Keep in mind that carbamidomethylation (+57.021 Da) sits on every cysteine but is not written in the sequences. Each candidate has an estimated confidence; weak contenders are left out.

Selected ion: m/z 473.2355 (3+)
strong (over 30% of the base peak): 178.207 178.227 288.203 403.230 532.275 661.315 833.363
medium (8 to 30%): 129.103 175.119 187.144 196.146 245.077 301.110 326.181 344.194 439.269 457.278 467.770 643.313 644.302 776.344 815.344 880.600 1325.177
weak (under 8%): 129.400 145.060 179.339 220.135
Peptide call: K(gg)TIQGDEEDLR (99%)
PTMs: a diglycine remnant of ubiquitin on K1
Formula: C57H96N18O24
Calculated monoisotopic mass: 1416.6845 Da
Precursor mass error: +0.1 ppm
Matched intensity: 65%
Bonds covered: 9 of 10
Protein: Alpha-soluble NSF attachment protein (NAPA, P54920)
Marked peaks: 288.20 = y2 | 833.36 = y7 | 532.28 = y4 | 403.23 = y3 | 661.32 = y5 | 175.12 = y1 | 457.28 = b3 | 344.19 = b2 | 326.18 = b2-H2O | 439.27 = b3-H2O | 776.34 = y6 | 245.08 = int DE | 220.14 = b3-H2O^2

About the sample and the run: The biological material was derived from Homo sapiens. Recorded for this sample: strain: HEK293T; material: cells; genotype: mysterin RZ finger mutant (H4509A) overexpression; extract: K-ε-GG ubiquitin remnant peptide enrichment. Proteins were subjected to digestion with trypsin. Precursors were fragmented using HCD; instrument: Orbitrap Fusion Lumos.